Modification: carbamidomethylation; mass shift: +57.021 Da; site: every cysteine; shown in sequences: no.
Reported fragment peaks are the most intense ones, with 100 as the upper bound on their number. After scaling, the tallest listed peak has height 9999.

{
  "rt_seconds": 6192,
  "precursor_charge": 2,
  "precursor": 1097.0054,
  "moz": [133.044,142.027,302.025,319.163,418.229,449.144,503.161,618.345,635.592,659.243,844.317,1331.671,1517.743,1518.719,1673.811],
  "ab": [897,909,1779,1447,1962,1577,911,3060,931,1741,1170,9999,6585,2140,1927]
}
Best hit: CSNSAGVGEPSEATEVTVVGDK [strong, 90%]
Modifications: only the fixed ones; Elemental formula: C88H145N25O38S; Mass error: +2.7 ppm; Share of listed intensity explained: 84%; Cleavages seen: 7 of 21; Protein's organism: Homo sapiens; Measured neutral mass: 2191.996 Da; Order not shown by the fragments: C1-S4, G6-V7, G8-E9, P10-V16, T17-V18, G20-K22
Assigned peaks: 133.044: a1; 319.163: y3; 418.229: y4; 449.144: b4; 503.161: b5-NH3; 618.345: y6; 659.243: b7-NH3; 844.317: b9-H2O; 1331.671: y13; 1517.743: y15; 1673.811: y17

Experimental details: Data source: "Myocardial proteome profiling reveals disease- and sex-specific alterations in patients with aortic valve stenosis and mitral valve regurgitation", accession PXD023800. Source organism: Homo sapiens. Conditions of this sample: run type: pooled QC; method: Q Exactive HF-X, label-free data-dependent acquisition, unfractionated. Proteolysis: trypsin. The peptide ions were fragmented by HCD.